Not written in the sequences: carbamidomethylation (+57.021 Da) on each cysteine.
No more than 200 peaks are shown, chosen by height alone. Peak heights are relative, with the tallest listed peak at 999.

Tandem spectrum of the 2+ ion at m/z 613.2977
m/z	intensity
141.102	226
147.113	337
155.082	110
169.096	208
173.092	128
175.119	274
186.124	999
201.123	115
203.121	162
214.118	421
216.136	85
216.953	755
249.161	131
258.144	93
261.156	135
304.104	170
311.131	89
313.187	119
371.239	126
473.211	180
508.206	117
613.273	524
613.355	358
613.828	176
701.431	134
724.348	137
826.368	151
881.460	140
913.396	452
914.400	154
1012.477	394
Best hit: NVVSDCSAFVK (confidence 0.90)
Modified residues: only the fixed ones | Intensity explained: 32% | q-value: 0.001 | From protein: Long-chain-fatty-acid--CoA ligase (ACSL1, A0AAA9TPD6) | Organism: Bos taurus
Peaks accounted for:
ion	m/z
y1	147.113
y7	826.368
y9	1012.477
b2	214.118
b3	313.187
a2	186.124

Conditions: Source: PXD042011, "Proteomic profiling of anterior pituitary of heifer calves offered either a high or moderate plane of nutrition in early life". The sample was obtained from Bos taurus. Sample conditions: material: anterior pituitary; time: 21 weeks of age. The digestion used trypsin. Recorded with HCD fragmentation (instrument: Q Exactive HF).